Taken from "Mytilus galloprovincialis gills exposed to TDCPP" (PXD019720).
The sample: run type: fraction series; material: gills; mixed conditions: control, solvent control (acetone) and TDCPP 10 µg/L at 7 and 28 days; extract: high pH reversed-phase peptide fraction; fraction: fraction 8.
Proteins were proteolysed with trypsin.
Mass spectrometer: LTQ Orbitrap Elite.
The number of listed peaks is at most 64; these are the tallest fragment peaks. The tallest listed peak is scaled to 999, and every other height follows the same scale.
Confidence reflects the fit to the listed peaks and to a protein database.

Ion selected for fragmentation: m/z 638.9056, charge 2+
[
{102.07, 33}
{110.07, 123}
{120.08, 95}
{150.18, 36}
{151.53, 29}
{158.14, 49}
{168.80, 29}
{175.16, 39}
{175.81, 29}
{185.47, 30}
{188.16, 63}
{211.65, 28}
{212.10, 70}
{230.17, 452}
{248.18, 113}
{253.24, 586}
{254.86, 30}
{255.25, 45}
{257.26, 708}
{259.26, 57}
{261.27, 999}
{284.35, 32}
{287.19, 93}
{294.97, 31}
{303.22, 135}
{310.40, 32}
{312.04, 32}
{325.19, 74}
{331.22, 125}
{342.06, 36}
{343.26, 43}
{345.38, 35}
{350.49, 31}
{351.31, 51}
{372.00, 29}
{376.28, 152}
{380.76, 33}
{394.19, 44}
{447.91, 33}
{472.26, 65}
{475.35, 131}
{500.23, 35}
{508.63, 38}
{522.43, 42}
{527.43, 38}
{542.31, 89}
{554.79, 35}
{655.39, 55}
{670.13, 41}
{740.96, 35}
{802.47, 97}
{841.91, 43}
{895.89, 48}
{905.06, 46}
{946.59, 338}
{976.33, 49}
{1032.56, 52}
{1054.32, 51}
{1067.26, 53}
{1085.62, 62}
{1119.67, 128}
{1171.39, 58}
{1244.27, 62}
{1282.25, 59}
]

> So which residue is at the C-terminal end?
K, that is, lysine.

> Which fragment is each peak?
| m/z | ion |
|---|---|
| 120.08 | F immonium |
| 230.17 | cleaved tag |
| 303.22 | a1 |
| 331.22 | b1 |
| 376.28 | y1 |
| 475.35 | y2 |
| 542.31 | b3 |
| 655.39 | b4 |
| 802.47 | b5 |
| 946.59 | y6 |

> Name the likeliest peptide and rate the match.
[TMT6plex]-TPNLFVK[TMT6plex] - 90%

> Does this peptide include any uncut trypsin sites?
There are none.